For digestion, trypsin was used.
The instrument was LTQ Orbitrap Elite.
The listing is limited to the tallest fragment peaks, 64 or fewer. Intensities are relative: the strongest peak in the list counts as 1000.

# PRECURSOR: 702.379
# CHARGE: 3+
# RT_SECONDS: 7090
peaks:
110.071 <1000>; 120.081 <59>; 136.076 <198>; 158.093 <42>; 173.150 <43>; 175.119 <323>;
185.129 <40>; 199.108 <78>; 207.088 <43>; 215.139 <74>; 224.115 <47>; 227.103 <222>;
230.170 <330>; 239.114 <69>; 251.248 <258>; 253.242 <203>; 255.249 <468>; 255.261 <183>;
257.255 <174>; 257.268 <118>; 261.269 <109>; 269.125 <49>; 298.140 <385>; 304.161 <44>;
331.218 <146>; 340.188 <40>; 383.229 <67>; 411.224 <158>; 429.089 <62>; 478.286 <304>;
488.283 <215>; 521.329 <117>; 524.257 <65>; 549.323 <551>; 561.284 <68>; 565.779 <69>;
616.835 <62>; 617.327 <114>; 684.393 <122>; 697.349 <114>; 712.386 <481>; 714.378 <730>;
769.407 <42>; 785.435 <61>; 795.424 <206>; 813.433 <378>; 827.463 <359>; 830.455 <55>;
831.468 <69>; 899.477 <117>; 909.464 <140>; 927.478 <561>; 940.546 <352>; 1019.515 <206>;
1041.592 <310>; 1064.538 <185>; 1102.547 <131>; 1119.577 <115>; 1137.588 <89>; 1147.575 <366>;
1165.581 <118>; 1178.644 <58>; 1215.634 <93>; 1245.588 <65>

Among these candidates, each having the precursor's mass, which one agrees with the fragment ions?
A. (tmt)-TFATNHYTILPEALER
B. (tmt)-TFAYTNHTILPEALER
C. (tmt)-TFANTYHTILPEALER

Choose B, (tmt)-TFAYTNHTILPEALER. b and y ions matched to peaks: 13 for A, 17 for B and 15 for C.

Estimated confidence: confident
What each peak is: [(175.119, "y1 +R"), (304.161, "y2 +E"), (488.283, "y4 +AL"), (617.327, "y5 +E"), (714.378, "y6 +P"), (827.463, "y7 +L"), (940.546, "y8 +I"), (1041.592, "y9 +T"), (1178.644, "y10 +H"), (331.218, "b1 +(tmt)-T"), (478.286, "b2 +F"), (549.323, "b3 +A"), (712.386, "b4 +Y"), (813.433, "b5 +T"), (927.478, "b6 +N"), (1064.538, "b7 +H"), (1165.581, "b8 +T"), (158.093, "y1-NH3"), (697.349, "y6-NH3"), (795.424, "b5-H2O"), (909.464, "b6-H2O"), (524.257, "b7-NH3++"), (1147.575, "b8-H2O"), (521.329, "a3"), (684.393, "a4"), (785.435, "a5"), (899.477, "a6"), (1137.588, "a8"), (185.129, "internal AL"), (199.108, "internal PE-CO"), (215.139, "internal TI"), (227.103, "internal PE"), (239.114, "internal HT"), (298.140, "internal PEA"), (340.188, "internal LPE"), (411.224, "internal LPEA"), (110.071, "immonium H"), (120.081, "immonium F"), (136.076, "immonium Y"), (230.170, "intact tag")]